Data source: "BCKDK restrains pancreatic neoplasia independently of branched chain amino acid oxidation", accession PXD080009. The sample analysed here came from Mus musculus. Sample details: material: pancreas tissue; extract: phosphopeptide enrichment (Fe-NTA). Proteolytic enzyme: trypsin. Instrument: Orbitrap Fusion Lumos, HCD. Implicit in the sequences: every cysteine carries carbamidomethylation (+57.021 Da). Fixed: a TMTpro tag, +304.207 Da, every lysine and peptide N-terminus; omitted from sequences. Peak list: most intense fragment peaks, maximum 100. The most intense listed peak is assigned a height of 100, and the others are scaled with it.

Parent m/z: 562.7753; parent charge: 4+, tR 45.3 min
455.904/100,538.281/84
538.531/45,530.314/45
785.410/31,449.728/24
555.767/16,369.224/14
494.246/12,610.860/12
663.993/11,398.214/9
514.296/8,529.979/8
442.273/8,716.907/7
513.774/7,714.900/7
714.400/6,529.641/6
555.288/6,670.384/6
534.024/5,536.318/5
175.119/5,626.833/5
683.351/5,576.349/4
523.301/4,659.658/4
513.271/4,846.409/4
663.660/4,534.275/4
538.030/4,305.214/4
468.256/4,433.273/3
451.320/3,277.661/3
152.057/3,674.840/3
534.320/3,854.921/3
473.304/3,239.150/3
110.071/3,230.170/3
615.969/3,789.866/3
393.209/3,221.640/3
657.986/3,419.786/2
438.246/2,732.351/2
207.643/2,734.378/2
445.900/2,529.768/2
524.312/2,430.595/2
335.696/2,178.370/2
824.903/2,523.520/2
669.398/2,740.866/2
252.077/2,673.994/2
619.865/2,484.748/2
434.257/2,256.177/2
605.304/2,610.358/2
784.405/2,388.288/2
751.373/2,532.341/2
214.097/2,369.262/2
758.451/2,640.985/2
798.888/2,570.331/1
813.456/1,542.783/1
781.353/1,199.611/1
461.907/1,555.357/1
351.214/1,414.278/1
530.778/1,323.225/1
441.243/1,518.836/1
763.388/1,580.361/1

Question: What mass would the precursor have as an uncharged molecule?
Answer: Neutral mass: 2247.072 Da; formula: (m/z − 1.00728) × 4.

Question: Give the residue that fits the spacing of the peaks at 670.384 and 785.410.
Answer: Gap: 115.026 | Match: aspartate (D) | Residue mass: 115.027

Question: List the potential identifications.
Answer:
1. HLDDVRPDSQERPGS(ph)R (prob. 98%)

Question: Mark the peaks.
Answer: 175.119 = y1, 442.273 = b1, 221.640 = b1++, 555.357 = b2, 670.384 = b3, 335.696 = b3++, 785.410 = b4, 393.209 = b4++, 626.833 = b8++, 734.378 = b10++, 398.214 = y4-H3PO4, 199.611 = y4-H3PO4++, 277.661 = y5-H3PO4++, 449.728 = y8-H3PO4++, 555.767 = y10-H3PO4++, 740.866 = y13-H3PO4++, 854.921 = y15-H3PO4++, 414.278 = a1, 538.281 = precursor-H3PO4++++, 468.256 = int. DVRP, 110.071 = imm. H, 305.214 = intact tag, 538.531 = precursor-H3PO4++++ 13C

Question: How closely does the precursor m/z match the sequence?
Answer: The calculated value is m/z 562.7752, and the resulting error is +0.1 ppm.

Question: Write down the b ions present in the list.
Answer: b1, b2, b3, b4, b8 and b10.

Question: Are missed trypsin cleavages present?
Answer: None present.

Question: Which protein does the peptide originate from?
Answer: La ribonucleoprotein 1B (Larp1b, F6U5V1), residues 288 to 303.